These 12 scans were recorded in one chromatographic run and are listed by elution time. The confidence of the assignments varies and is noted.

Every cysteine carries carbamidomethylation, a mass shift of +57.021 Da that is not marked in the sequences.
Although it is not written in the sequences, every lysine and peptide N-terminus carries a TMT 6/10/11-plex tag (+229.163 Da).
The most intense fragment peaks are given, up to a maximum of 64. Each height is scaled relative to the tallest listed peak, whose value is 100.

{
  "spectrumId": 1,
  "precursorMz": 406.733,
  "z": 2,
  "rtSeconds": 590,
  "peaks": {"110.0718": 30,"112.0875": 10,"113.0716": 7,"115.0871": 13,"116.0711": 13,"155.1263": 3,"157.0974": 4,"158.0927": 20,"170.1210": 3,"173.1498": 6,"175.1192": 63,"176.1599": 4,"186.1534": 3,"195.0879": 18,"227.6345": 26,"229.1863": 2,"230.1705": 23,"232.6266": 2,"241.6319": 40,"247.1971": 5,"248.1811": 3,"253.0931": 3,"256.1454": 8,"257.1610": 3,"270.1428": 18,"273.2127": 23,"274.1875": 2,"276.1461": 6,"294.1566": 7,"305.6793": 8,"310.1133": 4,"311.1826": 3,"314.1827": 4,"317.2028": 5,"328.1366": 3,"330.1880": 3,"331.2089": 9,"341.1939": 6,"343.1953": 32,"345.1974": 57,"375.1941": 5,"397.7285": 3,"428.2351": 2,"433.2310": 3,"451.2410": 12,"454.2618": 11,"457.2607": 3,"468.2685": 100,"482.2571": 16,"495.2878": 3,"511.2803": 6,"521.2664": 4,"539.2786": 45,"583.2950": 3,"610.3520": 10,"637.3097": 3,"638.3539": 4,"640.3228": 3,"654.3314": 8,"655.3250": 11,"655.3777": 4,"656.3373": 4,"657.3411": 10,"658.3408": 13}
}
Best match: not identified
Neutral mass: 811.451 Da

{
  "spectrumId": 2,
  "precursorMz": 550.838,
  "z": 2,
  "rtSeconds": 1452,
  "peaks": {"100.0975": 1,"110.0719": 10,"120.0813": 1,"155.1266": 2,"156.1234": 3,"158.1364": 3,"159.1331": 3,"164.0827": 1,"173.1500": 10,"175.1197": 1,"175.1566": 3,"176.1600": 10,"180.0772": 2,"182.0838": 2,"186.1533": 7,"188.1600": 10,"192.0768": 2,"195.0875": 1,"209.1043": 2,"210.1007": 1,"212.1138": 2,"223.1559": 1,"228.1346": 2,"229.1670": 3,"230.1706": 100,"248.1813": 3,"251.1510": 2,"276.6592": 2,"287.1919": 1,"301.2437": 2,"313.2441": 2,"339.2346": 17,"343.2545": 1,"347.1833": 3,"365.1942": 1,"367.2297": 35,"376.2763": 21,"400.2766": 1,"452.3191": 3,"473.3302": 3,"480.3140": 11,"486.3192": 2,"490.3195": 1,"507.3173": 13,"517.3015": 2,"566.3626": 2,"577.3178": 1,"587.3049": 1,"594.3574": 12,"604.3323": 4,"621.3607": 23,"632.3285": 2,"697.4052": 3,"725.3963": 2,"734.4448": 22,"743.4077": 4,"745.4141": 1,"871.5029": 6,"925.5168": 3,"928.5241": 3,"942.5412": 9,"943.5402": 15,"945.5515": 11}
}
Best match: no reliable match
Neutral mass: 1099.661 Da

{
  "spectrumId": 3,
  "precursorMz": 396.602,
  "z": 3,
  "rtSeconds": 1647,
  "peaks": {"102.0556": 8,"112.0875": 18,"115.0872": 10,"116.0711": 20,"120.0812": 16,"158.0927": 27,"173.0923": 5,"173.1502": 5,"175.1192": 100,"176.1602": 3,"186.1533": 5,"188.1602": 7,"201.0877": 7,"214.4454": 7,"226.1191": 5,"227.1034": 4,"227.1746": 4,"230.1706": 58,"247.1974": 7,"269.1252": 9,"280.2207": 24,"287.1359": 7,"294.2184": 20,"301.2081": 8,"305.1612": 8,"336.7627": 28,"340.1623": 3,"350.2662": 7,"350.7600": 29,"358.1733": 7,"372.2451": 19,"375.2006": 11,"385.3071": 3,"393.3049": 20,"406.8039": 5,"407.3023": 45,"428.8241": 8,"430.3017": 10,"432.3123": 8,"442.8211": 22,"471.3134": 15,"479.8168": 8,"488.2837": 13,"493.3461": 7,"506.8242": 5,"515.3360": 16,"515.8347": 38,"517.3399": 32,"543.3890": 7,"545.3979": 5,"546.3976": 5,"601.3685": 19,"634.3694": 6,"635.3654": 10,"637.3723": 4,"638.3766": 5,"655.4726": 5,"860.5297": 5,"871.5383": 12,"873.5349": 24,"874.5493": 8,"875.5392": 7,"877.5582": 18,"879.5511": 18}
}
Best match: unknown
Neutral mass: 1186.784 Da

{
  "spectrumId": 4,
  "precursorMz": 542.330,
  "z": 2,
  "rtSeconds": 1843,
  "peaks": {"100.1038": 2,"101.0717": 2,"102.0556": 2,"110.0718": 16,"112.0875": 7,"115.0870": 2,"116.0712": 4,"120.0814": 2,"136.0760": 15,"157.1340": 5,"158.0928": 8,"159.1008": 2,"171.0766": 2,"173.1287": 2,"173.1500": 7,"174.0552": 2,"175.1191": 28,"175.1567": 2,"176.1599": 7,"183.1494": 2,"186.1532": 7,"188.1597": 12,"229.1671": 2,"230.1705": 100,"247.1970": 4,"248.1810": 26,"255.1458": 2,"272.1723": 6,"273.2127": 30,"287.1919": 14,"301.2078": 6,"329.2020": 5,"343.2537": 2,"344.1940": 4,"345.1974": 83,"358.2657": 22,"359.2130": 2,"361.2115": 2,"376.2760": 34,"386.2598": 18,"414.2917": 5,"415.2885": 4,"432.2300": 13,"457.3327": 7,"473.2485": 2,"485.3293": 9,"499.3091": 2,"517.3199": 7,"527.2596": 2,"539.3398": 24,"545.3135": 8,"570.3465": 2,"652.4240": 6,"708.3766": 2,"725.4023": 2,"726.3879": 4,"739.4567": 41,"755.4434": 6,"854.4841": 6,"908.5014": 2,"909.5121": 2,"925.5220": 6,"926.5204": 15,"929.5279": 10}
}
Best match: none found
Neutral mass: 1082.645 Da

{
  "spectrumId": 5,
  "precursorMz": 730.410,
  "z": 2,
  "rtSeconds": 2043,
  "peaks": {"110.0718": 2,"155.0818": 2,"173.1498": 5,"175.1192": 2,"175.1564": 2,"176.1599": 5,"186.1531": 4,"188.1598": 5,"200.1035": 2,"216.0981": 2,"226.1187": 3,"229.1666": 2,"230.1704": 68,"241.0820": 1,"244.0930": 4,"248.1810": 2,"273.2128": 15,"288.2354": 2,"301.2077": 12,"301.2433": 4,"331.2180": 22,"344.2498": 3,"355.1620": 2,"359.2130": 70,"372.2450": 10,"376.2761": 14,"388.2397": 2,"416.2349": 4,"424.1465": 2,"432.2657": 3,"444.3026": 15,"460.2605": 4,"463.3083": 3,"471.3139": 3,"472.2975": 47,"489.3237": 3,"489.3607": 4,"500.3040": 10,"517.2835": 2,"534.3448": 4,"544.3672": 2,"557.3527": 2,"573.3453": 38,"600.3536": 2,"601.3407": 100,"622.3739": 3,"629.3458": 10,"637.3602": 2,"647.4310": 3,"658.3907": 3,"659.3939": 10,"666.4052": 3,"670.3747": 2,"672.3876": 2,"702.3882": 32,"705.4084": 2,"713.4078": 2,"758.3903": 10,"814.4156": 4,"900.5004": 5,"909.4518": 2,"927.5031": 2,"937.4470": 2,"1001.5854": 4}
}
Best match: unknown
Neutral mass: 1458.805 Da
Some peaks fit a peptide that may have been co-isolated: ETPQEIASK [z=2] - y(1) 376.2761, b(2) 460.2605, y(2) 463.3083, y(3) 534.3448, y(4) 647.4310, b(5) 814.4156, b(6) 927.5031, y(7) 1001.5854

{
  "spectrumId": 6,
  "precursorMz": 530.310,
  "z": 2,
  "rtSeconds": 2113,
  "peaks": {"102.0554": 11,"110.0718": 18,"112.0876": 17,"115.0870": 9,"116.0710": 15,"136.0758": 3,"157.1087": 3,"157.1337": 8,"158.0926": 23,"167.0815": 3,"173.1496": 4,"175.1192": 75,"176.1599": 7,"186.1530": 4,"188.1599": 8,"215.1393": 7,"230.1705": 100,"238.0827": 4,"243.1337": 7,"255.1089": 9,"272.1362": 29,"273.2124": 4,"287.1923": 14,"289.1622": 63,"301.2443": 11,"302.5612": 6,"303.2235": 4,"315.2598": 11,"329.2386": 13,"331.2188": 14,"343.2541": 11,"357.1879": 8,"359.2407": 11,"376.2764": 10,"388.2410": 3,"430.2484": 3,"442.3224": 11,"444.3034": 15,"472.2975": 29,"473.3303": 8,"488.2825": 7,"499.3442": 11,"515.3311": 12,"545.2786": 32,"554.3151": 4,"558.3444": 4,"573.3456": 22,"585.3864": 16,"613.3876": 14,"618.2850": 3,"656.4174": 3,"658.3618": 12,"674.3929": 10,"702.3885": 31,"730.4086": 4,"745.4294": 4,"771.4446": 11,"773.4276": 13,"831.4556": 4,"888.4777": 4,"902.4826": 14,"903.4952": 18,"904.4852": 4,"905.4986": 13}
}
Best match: AEDLLNR
Match confidence: uncertain
Next best: nothing close
Neutral mass: 1058.605 Da
Interpreted peaks:
102.0554	Imm-E
112.0876	Imm-R-17
157.1087	y(1)-18
158.0926	y(1)-17
175.1192	y(1)
230.1705	cleaved tag
272.1362	y(2)-17
273.2124	a(1)
289.1622	y(2)
430.2484	b(2)
515.3311	y(4)
545.2786	b(3)
658.3618	b(4)
771.4446	b(5)

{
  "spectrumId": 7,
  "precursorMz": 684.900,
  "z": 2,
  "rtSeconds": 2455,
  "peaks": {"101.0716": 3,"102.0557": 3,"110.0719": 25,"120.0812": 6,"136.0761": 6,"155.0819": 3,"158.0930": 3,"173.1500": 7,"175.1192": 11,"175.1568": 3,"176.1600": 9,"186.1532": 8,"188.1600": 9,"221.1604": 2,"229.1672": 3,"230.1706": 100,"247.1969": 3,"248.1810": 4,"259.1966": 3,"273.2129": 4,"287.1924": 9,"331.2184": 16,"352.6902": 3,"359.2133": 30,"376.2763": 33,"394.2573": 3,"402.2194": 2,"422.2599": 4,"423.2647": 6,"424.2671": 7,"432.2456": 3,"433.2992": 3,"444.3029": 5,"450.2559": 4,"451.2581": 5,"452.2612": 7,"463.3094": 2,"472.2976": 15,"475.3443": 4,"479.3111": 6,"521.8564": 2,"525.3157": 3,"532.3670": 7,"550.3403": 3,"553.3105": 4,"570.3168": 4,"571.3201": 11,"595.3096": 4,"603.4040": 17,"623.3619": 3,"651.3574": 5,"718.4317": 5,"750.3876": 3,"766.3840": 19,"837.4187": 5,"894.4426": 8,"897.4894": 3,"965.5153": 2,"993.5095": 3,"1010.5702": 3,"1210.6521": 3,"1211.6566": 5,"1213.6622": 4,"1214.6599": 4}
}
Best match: EIMM(ox)SRK
Match confidence: outside chance
Next best: EIM(ox)MSRK (outside chance)
Too few site-determining ions to place the modification firmly.
Neutral mass: 1367.785 Da
Interpreted peaks for the first candidate:
102.0557	Imm-E
230.1706	cleaved tag
331.2184	a(1)
359.2133	b(1)
376.2763	y(1)
444.3029	a(2)
472.2976	b(2)
897.4894	y(5)
965.5153	a(6)
993.5095	b(6)
1010.5702	y(6)

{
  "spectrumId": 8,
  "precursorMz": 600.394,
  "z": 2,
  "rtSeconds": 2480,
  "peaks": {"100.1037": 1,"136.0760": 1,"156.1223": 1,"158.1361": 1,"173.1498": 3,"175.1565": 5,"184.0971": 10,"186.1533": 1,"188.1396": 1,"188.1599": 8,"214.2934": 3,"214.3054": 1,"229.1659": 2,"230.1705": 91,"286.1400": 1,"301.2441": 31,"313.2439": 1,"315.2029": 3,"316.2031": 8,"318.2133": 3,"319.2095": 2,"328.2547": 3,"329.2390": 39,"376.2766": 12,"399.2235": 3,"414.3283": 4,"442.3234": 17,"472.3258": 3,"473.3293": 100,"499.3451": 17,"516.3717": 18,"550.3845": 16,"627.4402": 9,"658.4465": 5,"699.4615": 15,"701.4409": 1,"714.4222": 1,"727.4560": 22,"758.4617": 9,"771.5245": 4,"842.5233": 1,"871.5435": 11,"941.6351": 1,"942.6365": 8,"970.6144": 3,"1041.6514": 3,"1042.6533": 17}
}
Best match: unassigned
Neutral mass: 1198.773 Da

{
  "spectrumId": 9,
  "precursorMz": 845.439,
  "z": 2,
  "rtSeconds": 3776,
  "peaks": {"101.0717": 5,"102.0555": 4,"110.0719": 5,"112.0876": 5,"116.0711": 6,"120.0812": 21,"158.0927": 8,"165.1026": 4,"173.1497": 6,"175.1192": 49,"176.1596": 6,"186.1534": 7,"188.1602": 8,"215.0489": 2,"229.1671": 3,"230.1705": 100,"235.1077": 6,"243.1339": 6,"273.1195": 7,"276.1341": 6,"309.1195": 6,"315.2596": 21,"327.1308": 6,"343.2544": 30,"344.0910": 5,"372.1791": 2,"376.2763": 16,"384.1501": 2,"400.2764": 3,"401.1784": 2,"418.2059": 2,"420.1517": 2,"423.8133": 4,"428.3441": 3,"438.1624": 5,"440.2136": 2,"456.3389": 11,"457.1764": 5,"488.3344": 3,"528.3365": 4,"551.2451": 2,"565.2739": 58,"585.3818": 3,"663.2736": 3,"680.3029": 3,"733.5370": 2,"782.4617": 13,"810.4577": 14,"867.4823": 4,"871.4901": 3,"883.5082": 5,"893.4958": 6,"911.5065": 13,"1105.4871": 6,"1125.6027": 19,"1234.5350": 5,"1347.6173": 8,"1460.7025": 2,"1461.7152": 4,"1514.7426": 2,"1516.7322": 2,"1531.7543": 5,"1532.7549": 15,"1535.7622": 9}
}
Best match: no peptide assigned
Neutral mass: 1688.863 Da

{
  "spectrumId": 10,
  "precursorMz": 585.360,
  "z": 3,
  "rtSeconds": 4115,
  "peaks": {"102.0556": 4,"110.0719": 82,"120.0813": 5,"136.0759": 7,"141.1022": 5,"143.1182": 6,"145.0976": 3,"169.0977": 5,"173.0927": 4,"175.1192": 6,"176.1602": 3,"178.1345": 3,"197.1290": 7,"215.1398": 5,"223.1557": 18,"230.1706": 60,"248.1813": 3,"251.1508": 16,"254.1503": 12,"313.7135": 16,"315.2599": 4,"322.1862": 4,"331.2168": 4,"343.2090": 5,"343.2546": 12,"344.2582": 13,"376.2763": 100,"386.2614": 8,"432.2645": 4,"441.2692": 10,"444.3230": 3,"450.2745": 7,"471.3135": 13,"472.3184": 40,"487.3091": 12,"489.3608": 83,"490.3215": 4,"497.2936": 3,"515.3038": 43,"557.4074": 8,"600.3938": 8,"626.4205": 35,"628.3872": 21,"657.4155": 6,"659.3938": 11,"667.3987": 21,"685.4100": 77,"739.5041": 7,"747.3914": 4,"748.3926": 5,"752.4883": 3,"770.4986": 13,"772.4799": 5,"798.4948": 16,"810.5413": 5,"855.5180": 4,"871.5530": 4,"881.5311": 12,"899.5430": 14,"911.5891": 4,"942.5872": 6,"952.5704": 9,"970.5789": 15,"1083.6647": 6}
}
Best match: no confident match
Neutral mass: 1753.058 Da

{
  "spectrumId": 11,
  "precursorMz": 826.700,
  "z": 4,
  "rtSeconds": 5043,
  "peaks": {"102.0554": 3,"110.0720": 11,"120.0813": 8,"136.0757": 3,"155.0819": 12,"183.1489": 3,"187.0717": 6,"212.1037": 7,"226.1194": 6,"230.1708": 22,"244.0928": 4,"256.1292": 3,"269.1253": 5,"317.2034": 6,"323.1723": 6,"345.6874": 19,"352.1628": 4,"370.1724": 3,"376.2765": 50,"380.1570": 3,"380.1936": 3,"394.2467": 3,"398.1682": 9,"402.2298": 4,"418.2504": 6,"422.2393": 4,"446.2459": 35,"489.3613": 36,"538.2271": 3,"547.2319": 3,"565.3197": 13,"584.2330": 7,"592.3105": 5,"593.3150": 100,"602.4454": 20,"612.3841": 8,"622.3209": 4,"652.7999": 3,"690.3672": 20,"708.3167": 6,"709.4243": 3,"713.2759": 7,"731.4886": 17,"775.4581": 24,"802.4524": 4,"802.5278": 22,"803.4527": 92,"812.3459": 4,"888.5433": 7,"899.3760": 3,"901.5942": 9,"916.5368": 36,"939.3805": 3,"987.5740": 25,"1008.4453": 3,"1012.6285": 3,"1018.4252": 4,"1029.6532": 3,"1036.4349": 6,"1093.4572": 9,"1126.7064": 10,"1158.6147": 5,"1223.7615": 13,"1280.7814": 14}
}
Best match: no confident match
Neutral mass: 3302.771 Da

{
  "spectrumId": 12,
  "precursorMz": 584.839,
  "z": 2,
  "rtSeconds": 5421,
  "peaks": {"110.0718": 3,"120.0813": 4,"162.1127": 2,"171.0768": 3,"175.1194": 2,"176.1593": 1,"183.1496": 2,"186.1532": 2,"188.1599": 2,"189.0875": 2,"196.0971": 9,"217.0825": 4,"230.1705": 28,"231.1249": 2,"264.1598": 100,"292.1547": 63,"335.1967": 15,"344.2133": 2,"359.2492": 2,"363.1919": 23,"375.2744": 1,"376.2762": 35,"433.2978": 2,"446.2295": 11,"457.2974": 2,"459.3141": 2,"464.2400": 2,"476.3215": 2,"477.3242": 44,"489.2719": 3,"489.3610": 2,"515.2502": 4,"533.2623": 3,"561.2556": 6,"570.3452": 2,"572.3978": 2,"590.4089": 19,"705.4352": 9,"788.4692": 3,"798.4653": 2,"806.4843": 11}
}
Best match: not identified
Neutral mass: 1167.663 Da

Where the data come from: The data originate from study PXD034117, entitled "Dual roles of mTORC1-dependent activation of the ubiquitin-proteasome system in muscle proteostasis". The biological material was derived from Mus musculus. Sample conditions: material: skeletal muscle. Cleaved with trypsin. Tandem mass spectra were obtained on Q Exactive HF.